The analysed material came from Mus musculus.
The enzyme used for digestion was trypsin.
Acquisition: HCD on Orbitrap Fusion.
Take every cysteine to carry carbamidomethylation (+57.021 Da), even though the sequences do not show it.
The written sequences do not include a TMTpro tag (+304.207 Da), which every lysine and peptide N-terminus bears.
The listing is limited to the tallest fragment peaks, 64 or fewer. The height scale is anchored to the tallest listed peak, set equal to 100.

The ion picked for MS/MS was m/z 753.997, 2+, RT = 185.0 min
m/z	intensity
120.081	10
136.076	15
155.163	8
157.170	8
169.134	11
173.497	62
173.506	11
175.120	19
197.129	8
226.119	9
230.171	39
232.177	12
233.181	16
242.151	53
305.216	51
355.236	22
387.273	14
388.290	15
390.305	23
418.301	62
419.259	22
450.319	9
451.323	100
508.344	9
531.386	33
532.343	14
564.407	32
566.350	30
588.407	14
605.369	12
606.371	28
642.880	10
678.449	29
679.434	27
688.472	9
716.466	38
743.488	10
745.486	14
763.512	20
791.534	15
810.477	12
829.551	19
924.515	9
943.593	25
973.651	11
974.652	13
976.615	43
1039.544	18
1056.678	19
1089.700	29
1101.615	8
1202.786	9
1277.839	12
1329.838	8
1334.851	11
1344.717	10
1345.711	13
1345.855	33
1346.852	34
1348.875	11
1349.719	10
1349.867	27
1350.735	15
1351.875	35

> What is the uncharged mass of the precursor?
1505.979 Da, found by subtracting 1.00728 from the m/z and multiplying the difference by 2.

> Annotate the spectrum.
m/z 305.22: whole tag
m/z 390.31: a1
m/z 418.30: b1
m/z 451.32: y1
m/z 531.39: b2
m/z 564.41: y2
m/z 588.41: b3
m/z 678.45: y3
m/z 688.47: a4
m/z 716.47: b4
m/z 745.49: precursor-NH3++
m/z 791.53: y4
m/z 829.55: b5
m/z 943.59: b6
m/z 976.62: y6
m/z 1056.68: b7
m/z 1089.70: y7

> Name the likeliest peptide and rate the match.
LIGQLNLK, 0.99

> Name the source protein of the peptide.
Ubiquitin carboxyl-terminal hydrolase 9X (Usp9x, P70398), residues 949 to 956.

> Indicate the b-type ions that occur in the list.
b1, b2, b3, b4, b5, b6 and b7.